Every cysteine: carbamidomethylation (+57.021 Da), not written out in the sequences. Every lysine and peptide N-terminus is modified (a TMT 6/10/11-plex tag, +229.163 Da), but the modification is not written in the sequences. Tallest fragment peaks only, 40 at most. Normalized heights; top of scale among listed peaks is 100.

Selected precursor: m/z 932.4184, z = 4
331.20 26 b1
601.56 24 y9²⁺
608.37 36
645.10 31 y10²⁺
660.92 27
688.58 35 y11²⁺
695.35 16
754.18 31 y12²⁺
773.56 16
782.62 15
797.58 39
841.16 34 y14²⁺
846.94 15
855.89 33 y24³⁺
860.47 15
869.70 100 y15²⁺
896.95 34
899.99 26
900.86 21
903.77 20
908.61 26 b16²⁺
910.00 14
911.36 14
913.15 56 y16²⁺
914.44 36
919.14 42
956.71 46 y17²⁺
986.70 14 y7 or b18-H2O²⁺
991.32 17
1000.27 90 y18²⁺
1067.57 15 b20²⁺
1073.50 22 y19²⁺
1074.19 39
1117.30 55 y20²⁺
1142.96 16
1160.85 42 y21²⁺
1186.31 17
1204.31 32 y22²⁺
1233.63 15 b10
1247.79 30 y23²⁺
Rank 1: TPPSSN[Deamidated]SCTASSSSFSSSGSSMSSSQNQHGSSK - likely, 70%; else something unlisted - unlikely, 30%

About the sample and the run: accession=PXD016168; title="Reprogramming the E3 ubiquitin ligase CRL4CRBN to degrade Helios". The specimen is from Homo sapiens. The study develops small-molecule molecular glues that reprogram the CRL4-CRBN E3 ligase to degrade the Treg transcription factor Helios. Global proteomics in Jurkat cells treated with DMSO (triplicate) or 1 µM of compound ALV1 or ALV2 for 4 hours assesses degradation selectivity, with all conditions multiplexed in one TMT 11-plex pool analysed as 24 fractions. Sample conditions: run type: fraction series; strain: Jurkat; material: cells; health: T-cell acute lymphoblastic leukemia cell line; time: 4 hours; tmt channels: vehicle (DMSO) x3, ALV1 1 µM, ALV2 1 µM; fraction: 11. The proteins were cleaved with trypsin. These are CID spectra acquired on Orbitrap Fusion Lumos. Fragment tolerance: 0.5 m/z.